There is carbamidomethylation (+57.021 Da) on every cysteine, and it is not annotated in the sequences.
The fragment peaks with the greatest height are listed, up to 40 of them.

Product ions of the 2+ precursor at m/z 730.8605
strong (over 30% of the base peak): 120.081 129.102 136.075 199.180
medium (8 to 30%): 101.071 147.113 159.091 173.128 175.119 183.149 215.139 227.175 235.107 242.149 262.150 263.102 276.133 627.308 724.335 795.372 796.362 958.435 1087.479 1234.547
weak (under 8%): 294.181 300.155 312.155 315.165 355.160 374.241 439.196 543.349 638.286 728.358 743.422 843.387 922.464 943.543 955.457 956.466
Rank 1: LIFQ[+0.9840]YASFNNSR
Chance of being right: 99%
Runners-up: -
Modified residues: deamidation on Q4
Monoisotopic mass: 1459.7096 Da
Matched intensity: 57%
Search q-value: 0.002
Stretches of unproven order: S7-N10
Ion assignments: 120.081 -> imm. F | 136.075 -> imm. Y | 175.119 -> y1 | 199.180 -> a2 | 227.175 -> b2 | 235.107 -> internal YA | 262.150 -> y2 | 374.241 -> b3 | 724.335 -> y6 | 795.372 -> y7 | 958.435 -> y8 | 1087.479 -> y9 | 1234.547 -> y10

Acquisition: The digesting enzyme was trypsin. Tandem mass spectra were obtained on Q Exactive HF.